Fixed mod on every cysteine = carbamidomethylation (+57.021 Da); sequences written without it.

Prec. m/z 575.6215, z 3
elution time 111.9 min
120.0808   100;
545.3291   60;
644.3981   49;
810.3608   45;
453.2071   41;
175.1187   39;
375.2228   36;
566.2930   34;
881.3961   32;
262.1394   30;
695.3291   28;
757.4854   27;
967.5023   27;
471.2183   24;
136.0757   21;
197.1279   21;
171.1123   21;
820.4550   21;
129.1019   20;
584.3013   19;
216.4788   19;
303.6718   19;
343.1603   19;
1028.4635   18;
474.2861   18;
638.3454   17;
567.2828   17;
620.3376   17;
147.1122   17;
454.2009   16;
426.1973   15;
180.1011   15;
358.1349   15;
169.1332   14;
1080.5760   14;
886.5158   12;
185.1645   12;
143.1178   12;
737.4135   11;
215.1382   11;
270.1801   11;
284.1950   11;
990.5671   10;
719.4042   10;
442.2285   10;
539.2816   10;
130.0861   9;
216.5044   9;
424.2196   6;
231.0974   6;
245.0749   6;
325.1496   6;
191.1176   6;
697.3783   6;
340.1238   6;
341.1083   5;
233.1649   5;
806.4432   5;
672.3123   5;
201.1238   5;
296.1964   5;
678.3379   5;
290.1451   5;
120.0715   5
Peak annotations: 175.1187 [y1 +R], 290.1451 [y2 +D], 453.2071 [y3 +Y], 566.2930 [y4 +I], 695.3291 [y5 +E], 810.3608 [y6 +D], 881.3961 [y7 +A], 1028.4635 [y8 +F], 358.1349 [b3 +QND], 471.2183 [b4 +L], 584.3013 [b5 +I], 697.3783 [b6 +I], 340.1238 [b3-H2O], 341.1083 [b3-NH3], 245.0749 [int. DE], 343.1603 [int. NDL], 120.0808 [immonium F], 136.0757 [immonium Y]
Best candidate: QNDLIIFADEIYDR (very strong, 99%)
Chemical formula: C77H117N19O26 | Calculated monoisotopic mass: 1723.8417 Da | Intensity explained: 40% | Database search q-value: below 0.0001 | Species: Streptococcus mutans | Residues whose order the peaks leave open: Q1-D3
Further peaks fit a co-eluting peptide: VPVPTGSVTELVAVLDK (3+), giving 147.1122 [y1], 197.1279 [b2], 262.1394 [y2], 296.1964 [b3], 375.2228 [y3], 545.3291 [y5], 638.3454 [b7], 644.3981 [y6], 737.4135 [b8], 886.5158 [y8], 967.5023 [b10]

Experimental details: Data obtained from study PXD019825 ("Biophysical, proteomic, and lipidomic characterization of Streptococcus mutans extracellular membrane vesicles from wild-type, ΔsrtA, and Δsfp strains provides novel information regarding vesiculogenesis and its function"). The sample under study is from Streptococcus mutans serotype C. Experimental condition: material: cytoplasmic membrane; medium: Terleckyj defined medium; genotype: wild type. Peptides were produced with trypsin as the protease. MS instrument: Q Exactive HF.